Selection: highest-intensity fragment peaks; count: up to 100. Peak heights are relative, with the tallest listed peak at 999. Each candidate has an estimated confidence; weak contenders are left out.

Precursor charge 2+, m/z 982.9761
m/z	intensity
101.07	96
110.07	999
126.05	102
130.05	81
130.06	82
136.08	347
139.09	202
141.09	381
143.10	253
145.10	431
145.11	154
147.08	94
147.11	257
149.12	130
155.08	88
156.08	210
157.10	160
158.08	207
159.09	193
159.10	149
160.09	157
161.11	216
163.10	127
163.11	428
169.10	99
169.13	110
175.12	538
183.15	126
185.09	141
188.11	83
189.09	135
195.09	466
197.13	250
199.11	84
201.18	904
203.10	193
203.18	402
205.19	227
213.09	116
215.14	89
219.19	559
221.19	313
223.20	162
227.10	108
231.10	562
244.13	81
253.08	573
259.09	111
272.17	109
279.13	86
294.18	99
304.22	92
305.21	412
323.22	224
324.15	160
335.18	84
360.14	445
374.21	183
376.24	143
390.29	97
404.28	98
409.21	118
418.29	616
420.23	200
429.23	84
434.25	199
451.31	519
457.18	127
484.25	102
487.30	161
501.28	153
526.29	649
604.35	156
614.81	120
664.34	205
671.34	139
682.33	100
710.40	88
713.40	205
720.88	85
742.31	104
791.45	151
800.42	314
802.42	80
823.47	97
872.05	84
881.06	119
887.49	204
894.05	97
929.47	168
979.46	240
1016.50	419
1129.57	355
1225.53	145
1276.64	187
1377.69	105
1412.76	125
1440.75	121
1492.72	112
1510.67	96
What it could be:
  TEEIDTFLSESPEIAQR [0.99]
Elemental formula: C84H133N21O33; Calculated monoisotopic mass: 1963.9375 Da; Backbone bonds with an ion: 13 of 16; Protein: Dynamin-1-like protein (C7M84_003194, A0A423TNS3); Organism: Penaeus vannamei; Observed mass: 1963.938 Da; Stretches of unproven order: T1-E2, P12-E13, A15-Q16
Fragment annotation: {"imm Q": 101.07, "y1+": 175.12, "a2+": 203.10, "b2-H2O+": 213.09, "b2+": 231.10, "b3+": 360.14, "y3+": 374.21, "y4+": 487.30, "y6+": 713.40, "y7+": 800.42, "y8+": 929.47, "y9+": 1016.50, "y10+": 1129.57, "y11+": 1276.64, "y12+": 1377.69, "y13+": 1492.72}

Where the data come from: The sample was prepared from Penaeus vannamei. The sample: material: hepatopancreas; treatment: white spot syndrome virus infection; time: 12 h post infection. Peptides were generated by digestion with trypsin. The spectra were recorded on Q Exactive HF.